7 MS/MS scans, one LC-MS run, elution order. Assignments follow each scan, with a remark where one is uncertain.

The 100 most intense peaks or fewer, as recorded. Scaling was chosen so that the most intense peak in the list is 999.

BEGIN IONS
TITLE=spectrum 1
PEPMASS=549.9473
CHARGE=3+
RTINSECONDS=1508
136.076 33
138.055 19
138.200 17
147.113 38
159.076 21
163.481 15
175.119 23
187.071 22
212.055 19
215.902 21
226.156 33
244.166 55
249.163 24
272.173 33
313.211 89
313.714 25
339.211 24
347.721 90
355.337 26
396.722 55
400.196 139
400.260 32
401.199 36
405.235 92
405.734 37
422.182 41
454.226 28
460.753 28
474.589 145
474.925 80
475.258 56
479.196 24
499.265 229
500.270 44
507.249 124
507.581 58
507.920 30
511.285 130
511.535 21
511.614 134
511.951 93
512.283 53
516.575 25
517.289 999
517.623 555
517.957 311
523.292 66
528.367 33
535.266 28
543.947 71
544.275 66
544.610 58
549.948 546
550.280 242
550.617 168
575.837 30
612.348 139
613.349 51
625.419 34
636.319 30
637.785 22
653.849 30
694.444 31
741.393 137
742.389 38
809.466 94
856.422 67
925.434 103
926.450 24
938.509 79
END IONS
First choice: no confident match

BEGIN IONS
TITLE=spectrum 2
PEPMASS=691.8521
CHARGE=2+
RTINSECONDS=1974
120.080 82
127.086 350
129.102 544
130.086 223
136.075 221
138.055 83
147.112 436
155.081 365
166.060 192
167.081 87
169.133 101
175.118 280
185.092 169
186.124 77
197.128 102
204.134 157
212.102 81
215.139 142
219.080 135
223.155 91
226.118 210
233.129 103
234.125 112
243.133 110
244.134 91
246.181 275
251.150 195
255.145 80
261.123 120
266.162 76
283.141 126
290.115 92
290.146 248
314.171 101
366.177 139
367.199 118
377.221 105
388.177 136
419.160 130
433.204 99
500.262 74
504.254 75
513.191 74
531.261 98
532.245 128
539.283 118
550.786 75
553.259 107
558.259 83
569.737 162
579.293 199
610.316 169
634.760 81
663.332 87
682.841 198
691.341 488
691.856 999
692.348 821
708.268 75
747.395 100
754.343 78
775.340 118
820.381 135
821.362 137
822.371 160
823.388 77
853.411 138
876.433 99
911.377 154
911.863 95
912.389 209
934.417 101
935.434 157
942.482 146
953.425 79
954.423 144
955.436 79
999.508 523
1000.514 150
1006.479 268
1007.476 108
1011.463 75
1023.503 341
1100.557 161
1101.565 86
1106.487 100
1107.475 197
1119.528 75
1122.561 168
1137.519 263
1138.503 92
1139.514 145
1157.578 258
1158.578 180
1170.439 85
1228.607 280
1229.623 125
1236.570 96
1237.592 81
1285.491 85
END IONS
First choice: not identified

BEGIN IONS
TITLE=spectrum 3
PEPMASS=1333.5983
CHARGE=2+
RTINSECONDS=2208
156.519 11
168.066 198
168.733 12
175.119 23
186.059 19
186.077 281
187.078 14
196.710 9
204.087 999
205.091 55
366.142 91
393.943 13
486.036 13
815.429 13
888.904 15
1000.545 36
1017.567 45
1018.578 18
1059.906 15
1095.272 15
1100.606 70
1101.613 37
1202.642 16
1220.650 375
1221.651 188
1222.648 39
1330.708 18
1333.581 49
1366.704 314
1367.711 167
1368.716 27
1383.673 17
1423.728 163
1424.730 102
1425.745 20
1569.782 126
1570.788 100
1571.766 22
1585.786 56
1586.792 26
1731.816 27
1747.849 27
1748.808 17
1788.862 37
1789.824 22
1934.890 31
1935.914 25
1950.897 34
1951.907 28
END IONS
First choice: not identified

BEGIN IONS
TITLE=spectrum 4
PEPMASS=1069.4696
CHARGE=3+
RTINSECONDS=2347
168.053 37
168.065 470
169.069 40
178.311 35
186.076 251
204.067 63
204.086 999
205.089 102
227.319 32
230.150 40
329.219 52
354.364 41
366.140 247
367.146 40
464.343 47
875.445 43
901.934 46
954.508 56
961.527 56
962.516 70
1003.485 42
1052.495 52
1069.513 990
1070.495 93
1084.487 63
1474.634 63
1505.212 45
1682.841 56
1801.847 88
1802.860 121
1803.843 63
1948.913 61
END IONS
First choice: unidentified

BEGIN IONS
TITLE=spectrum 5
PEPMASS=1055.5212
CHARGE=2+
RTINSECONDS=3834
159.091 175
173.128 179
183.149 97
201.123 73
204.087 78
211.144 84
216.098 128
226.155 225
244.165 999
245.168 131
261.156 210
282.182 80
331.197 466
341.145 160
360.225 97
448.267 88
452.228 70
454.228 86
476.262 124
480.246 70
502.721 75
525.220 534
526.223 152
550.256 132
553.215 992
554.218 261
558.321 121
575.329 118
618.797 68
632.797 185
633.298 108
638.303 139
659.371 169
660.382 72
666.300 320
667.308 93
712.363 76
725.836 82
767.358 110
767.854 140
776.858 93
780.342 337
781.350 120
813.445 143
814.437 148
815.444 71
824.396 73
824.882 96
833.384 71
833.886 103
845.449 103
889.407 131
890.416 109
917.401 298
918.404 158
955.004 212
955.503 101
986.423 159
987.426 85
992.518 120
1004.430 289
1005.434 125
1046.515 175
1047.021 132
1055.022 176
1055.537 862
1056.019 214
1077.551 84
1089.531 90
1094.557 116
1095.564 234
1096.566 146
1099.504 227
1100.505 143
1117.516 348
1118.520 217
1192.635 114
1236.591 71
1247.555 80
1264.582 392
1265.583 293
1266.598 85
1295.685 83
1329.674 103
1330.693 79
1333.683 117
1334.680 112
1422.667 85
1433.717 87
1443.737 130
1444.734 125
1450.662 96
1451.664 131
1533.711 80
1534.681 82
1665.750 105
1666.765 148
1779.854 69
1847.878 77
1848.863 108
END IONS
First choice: unknown

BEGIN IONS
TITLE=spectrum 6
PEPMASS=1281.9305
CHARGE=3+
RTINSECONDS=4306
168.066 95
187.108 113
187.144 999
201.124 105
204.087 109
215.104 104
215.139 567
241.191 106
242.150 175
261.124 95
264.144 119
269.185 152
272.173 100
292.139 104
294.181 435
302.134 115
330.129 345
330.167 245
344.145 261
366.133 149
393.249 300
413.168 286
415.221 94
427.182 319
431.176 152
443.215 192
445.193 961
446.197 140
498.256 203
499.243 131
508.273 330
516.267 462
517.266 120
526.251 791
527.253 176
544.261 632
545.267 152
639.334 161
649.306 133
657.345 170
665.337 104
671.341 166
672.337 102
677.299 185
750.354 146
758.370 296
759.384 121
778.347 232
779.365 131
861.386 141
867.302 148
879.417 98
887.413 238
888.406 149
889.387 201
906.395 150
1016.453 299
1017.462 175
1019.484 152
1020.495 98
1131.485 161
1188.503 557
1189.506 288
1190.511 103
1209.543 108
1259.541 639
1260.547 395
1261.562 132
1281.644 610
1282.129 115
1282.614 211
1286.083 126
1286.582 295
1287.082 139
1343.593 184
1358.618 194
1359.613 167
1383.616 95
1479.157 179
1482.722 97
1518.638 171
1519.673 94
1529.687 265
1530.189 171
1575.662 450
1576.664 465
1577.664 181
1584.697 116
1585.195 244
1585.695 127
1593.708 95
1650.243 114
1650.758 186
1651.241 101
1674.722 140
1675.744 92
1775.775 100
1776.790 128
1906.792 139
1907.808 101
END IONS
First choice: not identified

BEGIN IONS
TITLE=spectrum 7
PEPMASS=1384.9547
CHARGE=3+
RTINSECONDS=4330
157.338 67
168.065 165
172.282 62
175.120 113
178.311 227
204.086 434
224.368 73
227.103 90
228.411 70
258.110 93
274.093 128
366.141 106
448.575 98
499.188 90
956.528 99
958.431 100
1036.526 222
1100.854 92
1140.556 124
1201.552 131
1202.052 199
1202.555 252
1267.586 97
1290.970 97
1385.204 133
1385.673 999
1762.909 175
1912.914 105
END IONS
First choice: no confident match

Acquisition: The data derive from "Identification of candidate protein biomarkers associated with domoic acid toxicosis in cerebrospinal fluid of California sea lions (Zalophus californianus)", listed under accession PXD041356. The material is from Zalophus californianus. Proteomics of cerebrospinal fluid from stranded California sea lions to find candidate biomarkers of domoic acid toxicosis. Animals were grouped as acute toxicosis (n=8), chronic toxicosis (n=19) or no toxicosis (n=13), with 40 post-mortem CSF samples analysed label-free. Sample details: material: cerebrospinal fluid; setting: stranded animals in rehabilitation, collected post-mortem. The proteins had been digested by trypsin. Instrument = Orbitrap Fusion Lumos.